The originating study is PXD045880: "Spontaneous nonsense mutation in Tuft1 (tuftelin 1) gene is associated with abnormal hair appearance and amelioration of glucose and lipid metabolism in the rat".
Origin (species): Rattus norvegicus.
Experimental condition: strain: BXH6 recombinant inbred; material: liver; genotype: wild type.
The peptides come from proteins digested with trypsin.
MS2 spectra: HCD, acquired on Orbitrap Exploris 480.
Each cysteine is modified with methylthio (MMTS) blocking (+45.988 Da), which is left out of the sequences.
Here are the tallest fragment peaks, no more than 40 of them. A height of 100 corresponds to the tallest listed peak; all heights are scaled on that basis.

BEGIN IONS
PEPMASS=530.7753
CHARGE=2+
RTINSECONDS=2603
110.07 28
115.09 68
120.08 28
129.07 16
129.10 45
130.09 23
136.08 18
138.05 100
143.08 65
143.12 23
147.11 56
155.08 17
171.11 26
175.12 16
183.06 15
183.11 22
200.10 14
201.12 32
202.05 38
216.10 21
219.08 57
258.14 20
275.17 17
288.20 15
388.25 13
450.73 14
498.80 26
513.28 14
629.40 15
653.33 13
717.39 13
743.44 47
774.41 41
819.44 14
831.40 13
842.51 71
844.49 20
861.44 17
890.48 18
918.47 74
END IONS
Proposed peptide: AAGSGGWEVVK (prob. 0.99)
Calculated mass: 1059.5349 Da; Mass error: +1.1 ppm; From protein: Transmembrane protein 214 (Tmem214, A1L1L2); Neutral mass: 1059.536 Da; Order taken from the database: G6-V10
Interpreted peaks: y1 = 147.11; y6 = 717.39; y7 = 774.41; y8 = 861.44; y9 = 918.47; b2 = 143.08; b3 = 200.10; y1-H2O = 129.10; y1-NH3 = 130.09; y9-H2O(2+) = 450.73; a2 = 115.09; int. AGS = 216.10
Looks chimeric with: AM[Oxidation]VNLQIQK (2+, m/z 530.80): b2 = 219.08; y2 = 275.17; y3 = 388.25; y5 = 629.40; y6 = 743.44; y7 = 842.51